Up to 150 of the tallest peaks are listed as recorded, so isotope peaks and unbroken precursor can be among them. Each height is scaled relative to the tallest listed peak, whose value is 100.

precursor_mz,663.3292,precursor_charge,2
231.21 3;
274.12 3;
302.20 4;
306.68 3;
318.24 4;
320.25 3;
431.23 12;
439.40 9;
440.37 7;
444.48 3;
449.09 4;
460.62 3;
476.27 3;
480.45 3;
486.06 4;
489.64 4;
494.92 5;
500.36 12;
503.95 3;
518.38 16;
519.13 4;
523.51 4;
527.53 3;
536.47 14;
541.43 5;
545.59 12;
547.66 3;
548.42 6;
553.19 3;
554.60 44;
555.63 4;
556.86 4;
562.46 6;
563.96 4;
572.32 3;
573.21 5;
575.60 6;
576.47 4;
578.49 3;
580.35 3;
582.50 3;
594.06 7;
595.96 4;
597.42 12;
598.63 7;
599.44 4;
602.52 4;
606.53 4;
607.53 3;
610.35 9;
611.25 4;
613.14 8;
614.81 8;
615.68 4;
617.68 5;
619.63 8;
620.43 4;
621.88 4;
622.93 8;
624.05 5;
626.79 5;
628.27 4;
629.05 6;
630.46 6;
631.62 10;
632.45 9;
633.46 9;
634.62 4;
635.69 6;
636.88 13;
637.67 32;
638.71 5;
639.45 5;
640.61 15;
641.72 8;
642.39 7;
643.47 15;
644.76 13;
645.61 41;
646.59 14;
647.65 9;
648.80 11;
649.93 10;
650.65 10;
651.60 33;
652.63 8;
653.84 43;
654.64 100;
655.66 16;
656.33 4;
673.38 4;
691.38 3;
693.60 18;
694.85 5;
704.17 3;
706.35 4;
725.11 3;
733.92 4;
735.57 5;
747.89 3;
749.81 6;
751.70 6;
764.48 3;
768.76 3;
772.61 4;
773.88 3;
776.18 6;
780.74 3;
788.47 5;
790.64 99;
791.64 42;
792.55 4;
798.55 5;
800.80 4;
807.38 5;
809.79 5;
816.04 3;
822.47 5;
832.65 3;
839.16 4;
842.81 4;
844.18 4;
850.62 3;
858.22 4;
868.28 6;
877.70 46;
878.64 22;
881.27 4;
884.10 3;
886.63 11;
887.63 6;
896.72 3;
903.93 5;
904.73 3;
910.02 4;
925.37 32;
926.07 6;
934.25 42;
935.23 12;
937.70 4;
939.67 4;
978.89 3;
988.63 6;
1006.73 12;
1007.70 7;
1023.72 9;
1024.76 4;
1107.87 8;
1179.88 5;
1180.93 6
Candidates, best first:
- SMTESPPGVHGVK	0.99
Chemical formula: C56H92N16O19S
Error: -0.5 ppm
Explained intensity: 35%
From protein: Aconitate hydratase (SELMODRAFT_132907, D8T624)
Location: 663-675
Precursor neutral mass: 1324.644 Da
Annotated peaks: precursor-H2O 2+ (654.64), y8 (790.64), y9 (877.70), y11 2+ (554.60), y8 M+1 (791.64), y9 M+1 (878.64), y7 (693.60), b5-H2O (518.38), b5 (536.47), y11-H2O 2+ (545.59), y10 (1006.73), b9 (886.63), b6 (633.46), b10 (1023.72), y9 2+ (439.40), y11 (1107.87), y10 M+1 (1007.70), b9 M+1 (887.63), b10 M+1 (1024.76), b6 M+1 (634.62), b3 (320.25)

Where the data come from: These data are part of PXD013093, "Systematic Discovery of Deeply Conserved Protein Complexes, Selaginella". The sample was prepared from Selaginella moellendorffii. Sample conditions: run type: fraction series; material: green tissue; extract: native protein extract, size exclusion chromatography; fraction: SEC fraction 23. The peptides come from proteins digested with trypsin. Which instrument? Orbitrap Fusion Lumos. Fragments were measured at unit resolution, so match them within 0.5 m/z.